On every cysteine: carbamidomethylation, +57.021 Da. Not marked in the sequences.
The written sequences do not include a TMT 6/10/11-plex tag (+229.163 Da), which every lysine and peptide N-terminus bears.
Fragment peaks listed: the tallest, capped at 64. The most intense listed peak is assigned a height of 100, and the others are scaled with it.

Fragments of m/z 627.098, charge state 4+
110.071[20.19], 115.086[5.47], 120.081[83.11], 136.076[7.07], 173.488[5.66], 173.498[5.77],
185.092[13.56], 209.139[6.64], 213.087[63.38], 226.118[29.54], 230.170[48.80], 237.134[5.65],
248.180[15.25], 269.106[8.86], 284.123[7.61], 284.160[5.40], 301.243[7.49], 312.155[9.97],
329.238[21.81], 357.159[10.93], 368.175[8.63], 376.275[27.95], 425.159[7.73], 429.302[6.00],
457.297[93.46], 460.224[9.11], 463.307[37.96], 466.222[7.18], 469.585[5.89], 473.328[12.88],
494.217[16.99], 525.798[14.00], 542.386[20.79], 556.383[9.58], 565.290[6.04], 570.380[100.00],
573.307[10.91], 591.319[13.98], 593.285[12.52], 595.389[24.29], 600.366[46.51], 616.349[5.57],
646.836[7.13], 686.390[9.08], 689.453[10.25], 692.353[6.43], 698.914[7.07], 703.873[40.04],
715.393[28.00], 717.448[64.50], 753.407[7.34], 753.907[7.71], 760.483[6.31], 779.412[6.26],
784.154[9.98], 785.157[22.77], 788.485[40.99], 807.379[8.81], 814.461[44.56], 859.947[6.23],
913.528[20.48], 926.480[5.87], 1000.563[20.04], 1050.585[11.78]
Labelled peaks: 110.071 imm H | 120.081 imm F | 185.092 PD-CO internal | 209.139 HV-CO internal | 213.087 PD internal | 226.118 PQ internal | 230.170 whole tag | 237.134 HV internal | 269.106 MH internal | 284.123 APD internal | 301.243 a(1) | 312.155 PDV internal | 329.238 b(1) | 357.159 PQM internal | 368.175 MHV internal | 376.275 y(1) | 429.302 a(2) | 457.297 b(2) | 463.307 y(2) | 469.585 y(10)+++ | 494.217 PQMH internal | 525.798 y(7)++ | 542.386 a(3) | 570.380 b(3) | 591.319 y(8)++ | 593.285 PQMHV internal | 600.366 y(3) | 646.836 y(9)-NH3++ | 689.453 a(4) | 692.353 PQMHVV internal | 703.873 y(10)++ | 715.393 y(4) | 717.448 b(4) | 753.407 y(11)++ | 753.907 y(11)++ isotope | 788.485 b(5) | 814.461 y(5) | 913.528 y(6) | 1000.563 b(7) | 1050.585 y(7)
Likeliest peptide: VQIFAPDVPQMHVVDHSK
Confidence: confident
Competing matches: n/a
Calculated monoisotopic mass: 2504.3615 Da; Matched intensity: 83%; Bonds covered: 15 of 17; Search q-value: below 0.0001; Observed mass: 2504.363 Da

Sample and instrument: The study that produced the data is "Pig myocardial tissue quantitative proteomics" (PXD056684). Taxonomy: Sus scrofa domesticus. The protease used was trypsin. Fragmentation by HCD; spectra measured on Orbitrap Fusion.